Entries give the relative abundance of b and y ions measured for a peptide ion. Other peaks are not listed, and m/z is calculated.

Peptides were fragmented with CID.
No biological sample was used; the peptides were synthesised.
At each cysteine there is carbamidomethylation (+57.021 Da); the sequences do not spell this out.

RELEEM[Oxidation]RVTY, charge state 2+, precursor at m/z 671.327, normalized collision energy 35
283.129  9.6 "y2";
286.151  8.4 "b2";
329.164  0.6 "b5 2+";
343.171  0.4 "y5 2+";
382.197  2.1 "y3";
399.235  8.8 "b3";
472.213  5.3 "y7 2+";
480.732  25.4 "b7 2+";
528.278  58.6 "b4";
530.266  14.7 "b8 2+";
538.298  5.2 "y4";
580.790  29.7 "b9 2+";
593.276  2.6 "y9 2+";
657.320  100.0 "b5";
685.334  50.0 "y5";
804.356  4.8 "b6";
814.376  22.2 "y6";
943.419  7.6 "y7";
960.457  0.6 "b7";
1056.503  10.4 "y8";
1059.525  0.6 "b8";
1160.573  1.3 "b9";
1185.546  8.7 "y9"

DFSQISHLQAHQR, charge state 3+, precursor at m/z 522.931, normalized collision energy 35
175.119  3.9 "y1";
220.622  1.2 "y3 2+";
256.140  0.3 "y4 2+";
263.103  13.0 "b2";
303.178  3.0 "y2";
320.170  0.9 "y5 2+";
350.135  1.3 "b3";
376.712  1.8 "y6 2+";
408.188  3.4 "b7 2+";
440.236  5.3 "y3";
445.241  4.8 "y7 2+";
464.730  2.9 "b8 2+";
478.193  11.9 "b4";
488.757  25.2 "y8 2+";
528.759  0.7 "b9 2+";
545.299  17.3 "y9 2+";
564.278  0.8 "b10 2+";
591.277  3.2 "b5";
609.329  15.6 "y10 2+";
639.332  2.4 "y5";
652.845  100.0 "y11 2+";
678.309  0.4 "b6";
696.836  2.5 "b12 2+";
726.379  1.5 "y12 2+";
752.416  1.5 "y6";
815.368  2.0 "b7";
889.475  1.1 "y7";
1056.511  0.4 "b9"

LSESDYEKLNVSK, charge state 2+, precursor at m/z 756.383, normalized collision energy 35
234.145  21.2 "y2";
330.166  3.8 "b3";
333.213  15.5 "y3";
409.243  4.9 "y7 2+";
417.198  10.2 "b4";
447.256  49.3 "y4";
476.717  4.0 "b8 2+";
490.774  19.9 "y8 2+";
532.225  26.8 "b5";
533.259  6.4 "b9 2+";
548.288  8.6 "y9 2+";
560.340  65.9 "y5";
590.280  17.4 "b10 2+";
591.804  50.1 "y10 2+";
656.325  100.0 "y11 2+";
683.330  10.0 "b12 2+";
688.435  57.4 "y6";
695.288  34.1 "b6";
699.841  50.3 "y12 2+";
817.478  42.5 "y7";
824.331  23.4 "b7";
952.426  19.4 "b8";
980.541  71.6 "y8";
1065.510  27.0 "b9";
1095.568  49.7 "y9";
1179.553  15.0 "b10";
1182.600  55.0 "y10";
1278.621  41.3 "b11";
1311.643  13.7 "y11";
1365.653  23.8 "b12";
1398.675  1.4 "y12"

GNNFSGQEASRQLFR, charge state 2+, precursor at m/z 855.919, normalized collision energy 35
286.115  12.1 "b3";
322.187  16.3 "y2";
433.183  14.3 "b4";
435.271  30.3 "y3";
439.254  49.9 "y7 2+";
520.215  6.3 "b5";
563.330  69.9 "y4";
574.758  7.6 "b11 2+";
577.237  20.2 "b6";
596.315  41.7 "y10 2+";
638.787  11.5 "b12 2+";
695.329  22.4 "b13 2+";
705.295  24.4 "b7";
719.431  11.6 "y5";
806.463  28.3 "y6";
827.408  24.3 "y14 2+";
834.338  100.0 "b8";
877.500  47.8 "y7";
905.375  3.9 "b9";
992.407  7.7 "b10";
1006.543  8.2 "y8";
1134.601  8.3 "y9";
1148.508  25.8 "b11";
1191.623  8.8 "y10";
1276.567  11.9 "b12";
1278.655  13.7 "y11";
1389.651  15.1 "b13";
1536.719  13.7 "b14";
1539.766  39.8 "y13"

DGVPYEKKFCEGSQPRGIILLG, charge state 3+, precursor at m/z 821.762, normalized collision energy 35
272.124  3.3 "b3";
302.207  0.8 "y3";
369.177  0.3 "b4";
371.253  0.3 "y7 2+";
395.193  0.2 "b7 2+";
415.292  0.4 "y4";
419.779  0.1 "y8 2+";
459.240  0.2 "b8 2+";
527.324  0.6 "y10 2+";
528.376  0.5 "y5";
532.240  0.6 "b5";
532.774  0.6 "b9 2+";
585.397  0.3 "y6";
612.790  0.5 "b10 2+";
620.356  0.4 "y12 2+";
661.283  1.5 "b6";
700.372  2.2 "y13 2+";
705.822  1.2 "b12 2+";
741.498  0.9 "y7";
789.378  1.6 "b7";
813.367  2.2 "b14 2+";
837.953  1.1 "y15 2+";
838.551  8.9 "y8";
902.001  4.1 "y16 2+";
917.473  1.2 "b8";
939.944  1.1 "b16 2+";
966.522  3.2 "y17 2+";
966.609  3.2 "y9";
968.455  1.3 "b17 2+";
1024.997  10.4 "b18 2+";
1048.054  3.4 "y18 2+";
1053.641  1.3 "y10";
1064.541  0.5 "b9";
1081.539  42.6 "b19 2+";
1096.580  59.2 "y19 2+";
1110.663  3.2 "y11";
1138.081  100.0 "b20 2+";
1146.115  0.3 "y20 2+";
1174.625  0.1 "y21 2+";
1194.623  0.6 "b21 2+";
1224.572  0.3 "b10";
1239.706  0.8 "y12";
1353.614  0.2 "b11";
1399.736  0.5 "y13";
1410.636  0.1 "b12";
1497.668  0.1 "b13";
1546.805  0.4 "y14";
1625.726  0.1 "b14";
1674.900  0.1 "y15"

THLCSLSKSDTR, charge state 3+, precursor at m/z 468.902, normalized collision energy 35
138.587  0.3 "y2 2+";
175.119  2.0 "y1";
176.603  0.3 "b3 2+";
196.100  1.4 "y3 2+";
239.114  27.9 "b2";
276.167  39.2 "y2";
300.134  0.5 "b5 2+";
303.664  2.9 "y5 2+";
347.180  10.0 "y6 2+";
352.198  7.5 "b3";
356.676  0.3 "b6 2+";
391.194  4.2 "y3";
400.192  2.7 "b7 2+";
403.722  0.7 "y7 2+";
447.238  7.8 "y8 2+";
478.226  17.6 "y4";
507.755  1.2 "b9 2+";
512.229  1.8 "b4";
527.253  29.6 "y9 2+";
565.269  32.6 "b10 2+";
583.795  100.0 "y10 2+";
599.261  4.4 "b5";
606.321  4.7 "y5";
615.793  1.0 "b11 2+";
652.325  3.4 "y11 2+";
693.353  8.7 "y6";
712.345  3.7 "b6";
799.377  4.8 "b7";
806.437  1.3 "y7";
893.469  2.6 "y8";
927.472  0.2 "b8";
1129.531  0.2 "b10"

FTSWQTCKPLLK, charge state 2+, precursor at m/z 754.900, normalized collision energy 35
249.123  3.5 "b2";
260.197  8.3 "y2";
336.155  1.4 "b3";
373.281  3.6 "y3";
430.257  0.5 "y7 2+";
470.334  62.2 "y4";
494.286  13.3 "y8 2+";
520.237  1.1 "b8 2+";
522.235  3.5 "b4";
587.326  24.3 "y9 2+";
598.429  17.2 "y5";
625.305  2.2 "b10 2+";
630.842  100.0 "y10 2+";
650.293  11.6 "b5";
681.366  18.4 "y11 2+";
681.847  15.8 "b11 2+";
758.459  6.8 "y6";
859.507  92.1 "y7";
911.372  6.1 "b7";
987.566  50.0 "y8";
1039.467  14.4 "b8";
1136.519  2.1 "b9";
1173.645  15.0 "y9";
1249.603  11.2 "b10";
1260.677  19.6 "y10";
1361.725  1.5 "y11";
1362.688  25.0 "b11"